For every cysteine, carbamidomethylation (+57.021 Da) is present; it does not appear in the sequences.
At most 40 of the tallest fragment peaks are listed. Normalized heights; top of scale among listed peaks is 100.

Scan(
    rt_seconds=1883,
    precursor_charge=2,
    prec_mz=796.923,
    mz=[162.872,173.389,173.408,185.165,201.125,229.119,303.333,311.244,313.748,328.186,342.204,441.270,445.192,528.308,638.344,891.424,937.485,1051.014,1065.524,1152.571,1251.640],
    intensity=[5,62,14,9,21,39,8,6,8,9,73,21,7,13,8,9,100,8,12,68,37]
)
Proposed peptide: DIIVSQPTCAYVVK [90%]
Modified residues: only the fixed ones | Theoretical neutral mass: 1591.8280 Da | Explained intensity: 71% | Bond coverage: 5 of 13 | Protein's organism: Ferrimicrobium acidiphilum | Residues whose order the peaks leave open: D1-I2, P7-K14
Labelled peaks:
m/z 201.13: a(2)
m/z 229.12: b(2)
m/z 342.20: b(3)
m/z 441.27: b(4)
m/z 528.31: b(5)
m/z 638.34: b(6)-H2O
m/z 937.49: y(8)
m/z 1152.57: y(10)
m/z 1251.64: y(11)

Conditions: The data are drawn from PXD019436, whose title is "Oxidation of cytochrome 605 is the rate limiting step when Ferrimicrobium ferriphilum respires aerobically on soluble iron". Origin (species): Ferrimicrobium acidiphilum DSM 19497. Sample details: run type: fraction series; strain: DSM 19497; material: cells; fraction: basic reverse phase fraction 08. Digestion: trypsin. MS2 spectra: HCD, acquired on Orbitrap Fusion.